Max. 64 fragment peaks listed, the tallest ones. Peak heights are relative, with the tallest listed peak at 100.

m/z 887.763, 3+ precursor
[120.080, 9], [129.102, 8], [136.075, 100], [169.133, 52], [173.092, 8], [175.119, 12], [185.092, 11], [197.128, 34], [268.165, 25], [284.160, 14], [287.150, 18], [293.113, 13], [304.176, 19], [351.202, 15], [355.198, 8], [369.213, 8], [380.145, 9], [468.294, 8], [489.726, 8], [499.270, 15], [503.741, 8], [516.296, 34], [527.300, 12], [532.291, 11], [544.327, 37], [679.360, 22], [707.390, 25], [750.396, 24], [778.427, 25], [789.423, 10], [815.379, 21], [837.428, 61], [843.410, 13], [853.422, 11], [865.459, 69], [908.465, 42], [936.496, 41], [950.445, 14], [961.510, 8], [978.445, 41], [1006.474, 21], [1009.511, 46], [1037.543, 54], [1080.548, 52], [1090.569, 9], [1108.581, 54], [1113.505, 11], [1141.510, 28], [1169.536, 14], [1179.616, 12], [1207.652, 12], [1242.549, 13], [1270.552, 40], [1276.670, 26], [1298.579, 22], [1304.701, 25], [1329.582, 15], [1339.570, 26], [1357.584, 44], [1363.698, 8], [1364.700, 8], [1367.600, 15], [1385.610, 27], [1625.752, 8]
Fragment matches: imm(Y) (136.075), y7 (837.428), b11 (1357.584), y8 (908.465), b8 (978.445), b10 (1270.552), y4 (516.296), b9 (1141.510), b11-H2O (1339.570), y12 (1304.701), y6 (750.396), y5 (679.360), b7 (815.379), b2 (304.176), b2-NH3 (287.150), a11 (1329.582), y4-NH3 (499.270), a8 (950.445), int. P[+15.9949]VA (284.160), a10 (1242.549), y1 (175.119), b20-NH3++ (1113.505), imm(F) (120.080), int. YES (380.145), b8++ (489.726)
Candidate sequences:
* FRPNEGNYYESP[+15.9949]VALASAYPLMR	moderate, 70%
* something else	very weak, 30%
Neutral mass: 2660.267 Da

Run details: Material from Prevotella intermedia ATCC 25611 = DSM 20706 was analysed. Recorded for this sample: strain: ATCC 25611. The digestion used trypsin. Acquisition instrument: Orbitrap Fusion Lumos.